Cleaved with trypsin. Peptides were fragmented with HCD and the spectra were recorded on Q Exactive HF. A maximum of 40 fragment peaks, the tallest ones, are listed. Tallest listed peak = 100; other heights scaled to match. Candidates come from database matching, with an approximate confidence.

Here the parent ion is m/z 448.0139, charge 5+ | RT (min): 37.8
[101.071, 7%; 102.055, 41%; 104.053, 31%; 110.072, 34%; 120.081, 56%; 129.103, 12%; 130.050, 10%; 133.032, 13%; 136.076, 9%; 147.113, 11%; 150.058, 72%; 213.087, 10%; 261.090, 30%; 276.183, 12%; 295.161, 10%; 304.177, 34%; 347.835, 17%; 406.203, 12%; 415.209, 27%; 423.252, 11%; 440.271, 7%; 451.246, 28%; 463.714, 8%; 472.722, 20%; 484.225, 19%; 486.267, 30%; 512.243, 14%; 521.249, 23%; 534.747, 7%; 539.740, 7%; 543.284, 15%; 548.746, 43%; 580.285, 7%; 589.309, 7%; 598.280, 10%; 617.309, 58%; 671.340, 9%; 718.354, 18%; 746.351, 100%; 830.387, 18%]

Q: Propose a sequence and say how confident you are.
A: RFFESYHEVPDGTQCHRK (confidence 99%)

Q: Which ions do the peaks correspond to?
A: immonium F (120.081) | b8++ (548.746) | immonium E (102.055) | b2 (304.177) | immonium H (110.072) | b3 (451.246) | y7++ (415.209) | y9++ (521.249) | y8++ (472.722) | b7++ (484.225) | b6 (830.387) | y9+++ (347.835) | y4 (543.284) | y9-H2O++ (512.243) | a2 (276.183) | y1-H2O (129.103) | y7-H2O++ (406.203) | a3 (423.252) | y1 (147.113) | b9++ (598.280) | internal PD (213.087) | immonium Y (136.076) | y5 (671.340) | y8-H2O++ (463.714) | b4 (580.285) | y3 (440.271) | b8-H2O++ (539.740) | immonium Q (101.071)

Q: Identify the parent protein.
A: NADH dehydrogenase [ubiquinone] 1 alpha subcomplex subunit 11 (Ndufa11, Q9D8B4), residues 4 to 21.

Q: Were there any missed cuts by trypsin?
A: The chain stayed uncut after R1 and R17, which makes 2.